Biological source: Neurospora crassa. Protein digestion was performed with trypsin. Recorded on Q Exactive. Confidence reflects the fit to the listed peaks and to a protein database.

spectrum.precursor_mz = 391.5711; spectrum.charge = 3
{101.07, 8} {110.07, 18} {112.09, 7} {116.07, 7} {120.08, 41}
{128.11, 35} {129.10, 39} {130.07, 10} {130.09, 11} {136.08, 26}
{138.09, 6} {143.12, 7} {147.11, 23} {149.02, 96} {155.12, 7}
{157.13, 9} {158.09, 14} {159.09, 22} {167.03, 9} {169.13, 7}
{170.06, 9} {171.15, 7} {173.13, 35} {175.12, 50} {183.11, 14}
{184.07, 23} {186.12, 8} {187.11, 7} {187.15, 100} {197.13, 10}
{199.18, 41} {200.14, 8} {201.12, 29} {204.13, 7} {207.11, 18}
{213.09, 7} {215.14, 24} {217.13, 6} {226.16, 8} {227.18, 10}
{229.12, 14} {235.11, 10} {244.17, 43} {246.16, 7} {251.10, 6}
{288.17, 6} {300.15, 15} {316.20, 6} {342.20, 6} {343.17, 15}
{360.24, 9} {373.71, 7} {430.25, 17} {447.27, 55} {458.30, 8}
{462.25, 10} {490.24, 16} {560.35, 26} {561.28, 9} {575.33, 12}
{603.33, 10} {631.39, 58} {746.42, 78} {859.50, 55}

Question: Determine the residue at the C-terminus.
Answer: Residue: arginine (R).

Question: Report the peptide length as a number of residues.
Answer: A total of 11 residues.

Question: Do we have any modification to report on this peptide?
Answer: None.

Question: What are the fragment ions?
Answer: 175.12 [y1 +R] | 360.24 [y3 +GK] | 447.27 [y4 +S] | 560.35 [y5 +L] | 631.39 [y6 +A] | 316.20 [y6^2] | 746.42 [y7 +D] | 373.71 [y7^2] | 859.50 [y8 +L] | 430.25 [y8^2] | 201.12 [b2 +VT] | 158.09 [y1-17] | 183.11 [b2-18] | 173.13 [a2] | 300.15 [LDA internal] | 342.20 [ILD internal] | 112.09 [immonium R-17]

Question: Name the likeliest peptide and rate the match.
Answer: VTILDALSGKR
Reliability: near certain, 99%

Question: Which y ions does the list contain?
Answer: y1, y3, y4, y5, y6, y7 and y8.